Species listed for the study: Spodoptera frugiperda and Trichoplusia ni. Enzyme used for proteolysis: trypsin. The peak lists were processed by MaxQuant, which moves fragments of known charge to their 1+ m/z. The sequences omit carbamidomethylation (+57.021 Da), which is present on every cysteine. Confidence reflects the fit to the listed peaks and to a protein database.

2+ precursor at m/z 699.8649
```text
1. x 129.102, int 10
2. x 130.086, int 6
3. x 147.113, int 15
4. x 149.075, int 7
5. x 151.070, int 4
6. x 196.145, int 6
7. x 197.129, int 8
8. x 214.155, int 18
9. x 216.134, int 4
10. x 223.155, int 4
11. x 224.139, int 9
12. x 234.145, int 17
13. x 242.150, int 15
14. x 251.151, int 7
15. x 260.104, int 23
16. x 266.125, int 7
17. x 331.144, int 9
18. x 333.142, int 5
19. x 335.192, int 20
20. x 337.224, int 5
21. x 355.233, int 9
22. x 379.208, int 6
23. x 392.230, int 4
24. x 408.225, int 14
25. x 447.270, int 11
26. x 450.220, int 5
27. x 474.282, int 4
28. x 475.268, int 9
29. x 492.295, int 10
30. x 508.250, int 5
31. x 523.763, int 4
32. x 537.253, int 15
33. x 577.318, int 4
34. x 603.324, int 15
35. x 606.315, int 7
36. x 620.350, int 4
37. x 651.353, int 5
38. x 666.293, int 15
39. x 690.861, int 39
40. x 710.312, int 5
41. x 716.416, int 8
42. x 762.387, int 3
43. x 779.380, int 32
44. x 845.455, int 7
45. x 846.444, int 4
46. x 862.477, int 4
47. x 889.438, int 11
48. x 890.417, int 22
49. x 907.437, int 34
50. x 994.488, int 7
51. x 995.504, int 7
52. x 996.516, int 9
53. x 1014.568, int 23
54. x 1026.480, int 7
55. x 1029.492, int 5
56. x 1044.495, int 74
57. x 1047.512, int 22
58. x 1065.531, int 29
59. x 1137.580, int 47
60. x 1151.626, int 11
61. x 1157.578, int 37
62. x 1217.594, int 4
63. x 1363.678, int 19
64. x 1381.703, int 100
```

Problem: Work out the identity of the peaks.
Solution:
m/z 129.102: y1-H2O
m/z 130.086: y1-NH3
m/z 147.113: y1
m/z 214.155: a2
m/z 216.134: y2-H2O
m/z 223.155: int LH-CO
m/z 224.139: b2-H2O
m/z 234.145: y2
m/z 242.150: b2
m/z 251.151: int LH
m/z 266.125: int HQ
m/z 335.192: y3
m/z 337.224: b3-H2O
m/z 355.233: b3
m/z 379.208: int LHQ
m/z 450.220: y4
m/z 474.282: b4-H2O
m/z 492.295: b4
m/z 508.250: int HQLE
m/z 523.763: b9-H2O++
m/z 537.253: y5
m/z 603.324: b5-NH3
m/z 620.350: b5
m/z 666.293: y6
m/z 690.861: parent-H2O++
m/z 716.416: b6-NH3
m/z 779.380: y7
m/z 845.455: b7-NH3
m/z 862.477: b7
m/z 890.417: y8-NH3
m/z 907.437: y8
m/z 1026.480: y9-H2O
m/z 1044.495: y9
m/z 1047.512: b9-NH3
m/z 1157.578: y10

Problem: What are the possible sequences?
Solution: QLLHQLESDTSK
Probability: 99%
Lower-ranked matches: none in contention